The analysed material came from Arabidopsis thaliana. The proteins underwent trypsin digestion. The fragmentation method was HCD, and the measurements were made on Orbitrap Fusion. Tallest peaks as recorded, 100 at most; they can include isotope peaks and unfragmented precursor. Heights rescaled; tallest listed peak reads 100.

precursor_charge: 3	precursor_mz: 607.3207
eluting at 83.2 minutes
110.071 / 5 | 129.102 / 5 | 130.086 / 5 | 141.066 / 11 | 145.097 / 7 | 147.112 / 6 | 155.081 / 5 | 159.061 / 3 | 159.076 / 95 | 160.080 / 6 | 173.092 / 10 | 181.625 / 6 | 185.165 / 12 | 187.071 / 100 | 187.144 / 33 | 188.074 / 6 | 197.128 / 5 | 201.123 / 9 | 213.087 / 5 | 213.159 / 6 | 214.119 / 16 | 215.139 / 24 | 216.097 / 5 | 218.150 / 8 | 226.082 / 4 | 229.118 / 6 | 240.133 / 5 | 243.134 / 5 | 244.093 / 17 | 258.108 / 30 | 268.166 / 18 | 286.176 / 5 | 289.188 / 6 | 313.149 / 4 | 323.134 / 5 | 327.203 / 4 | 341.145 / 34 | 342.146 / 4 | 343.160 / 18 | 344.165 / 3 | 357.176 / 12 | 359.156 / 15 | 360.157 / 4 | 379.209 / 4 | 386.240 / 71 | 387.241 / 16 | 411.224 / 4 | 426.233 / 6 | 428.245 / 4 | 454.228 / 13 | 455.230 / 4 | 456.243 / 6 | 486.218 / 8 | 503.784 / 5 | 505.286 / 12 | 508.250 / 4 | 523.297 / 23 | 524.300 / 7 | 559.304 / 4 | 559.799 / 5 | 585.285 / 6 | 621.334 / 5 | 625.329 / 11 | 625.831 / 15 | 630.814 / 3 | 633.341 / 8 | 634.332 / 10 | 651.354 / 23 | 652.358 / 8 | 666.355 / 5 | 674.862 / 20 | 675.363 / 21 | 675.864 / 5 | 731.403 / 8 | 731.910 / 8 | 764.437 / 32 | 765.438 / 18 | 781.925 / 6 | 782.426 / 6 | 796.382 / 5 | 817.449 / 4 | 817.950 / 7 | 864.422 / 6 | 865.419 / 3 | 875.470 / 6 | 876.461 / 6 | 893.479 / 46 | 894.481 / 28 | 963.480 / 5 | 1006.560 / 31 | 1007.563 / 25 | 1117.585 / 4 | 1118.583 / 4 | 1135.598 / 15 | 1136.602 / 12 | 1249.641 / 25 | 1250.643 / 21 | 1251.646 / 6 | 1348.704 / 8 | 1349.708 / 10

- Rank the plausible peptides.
  DAATIVNELEIQHPAAK [99%]

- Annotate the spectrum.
  110.07 = Imm-H | 129.10 = y1-18 | 130.09 = y1-17 | 145.10 = y3^2+ | 147.11 = y1 | 155.08 = int. AT-18 | 159.08 = a2 | 160.08 = a2 isotope | 173.09 = int. AT | 185.17 = int. IV-28 | 187.07 = b2 | 187.14 = int. TI-28 | 188.07 = b2 isotope | 197.13 = int. TI-18 | 201.12 = y2-17 | 213.16 = int. IV | 214.12 = int. VN | 215.14 = int. TI | 216.10 = int. NE-28 | 218.15 = y2 | 226.08 = int. NE-18 | 240.13 = int. PAA | 243.13 = int. EL | 244.09 = int. NE | 258.11 = b3 | 268.17 = int. ATI-18 | 286.18 = int. ATI | 289.19 = y3 | 327.20 = int. IVN | 341.15 = b4-18 | 342.15 = b4-18 isotope | 343.16 = int. VNE | 344.17 = int. VNE isotope | 357.18 = int. NEL | 359.16 = b4 | 360.16 = b4 isotope | 379.21 = int. IQH | 386.24 = y4 | 387.24 = y4 isotope | 454.23 = b5-18 | 455.23 = b5-18 isotope | 456.24 = int. IVNE | 486.22 = int. NELE | 503.78 = y9^2+ | 508.25 = int. EIQH | 523.30 = y5 | 524.30 = y5 isotope | 559.30 = y10-18^2+ | 559.80 = y10-17^2+ | 625.33 = y11^2+ | 625.83 = y11^2+ isotope | 634.33 = y6-17 | 651.35 = y6 | 652.36 = y6 isotope | 666.36 = y12-17^2+ | 674.86 = y12^2+ | 675.36 = y12^2+ isotope | 675.86 = y12^2+ 2nd isotope | 731.40 = y13^2+ | 731.91 = y13^2+ isotope | 764.44 = y7 | 765.44 = y7 isotope | 781.93 = y14^2+ | 782.43 = y14^2+ isotope | 796.38 = b8-18 | 817.45 = y15^2+ | 817.95 = y15^2+ isotope | 875.47 = y8-18 | 876.46 = y8-17 | 893.48 = y8 | 894.48 = y8 isotope | 1006.56 = y9 | 1007.56 = y9 isotope | 1117.59 = y10-18 | 1118.58 = y10-18 isotope | 1135.60 = y10 | 1136.60 = y10 isotope | 1249.64 = y11 | 1250.64 = y11 isotope | 1251.65 = y11 2nd isotope | 1348.70 = y12 | 1349.71 = y12 isotope

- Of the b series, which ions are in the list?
  b2, b3 and b4.

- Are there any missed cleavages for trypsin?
  Zero missed sites.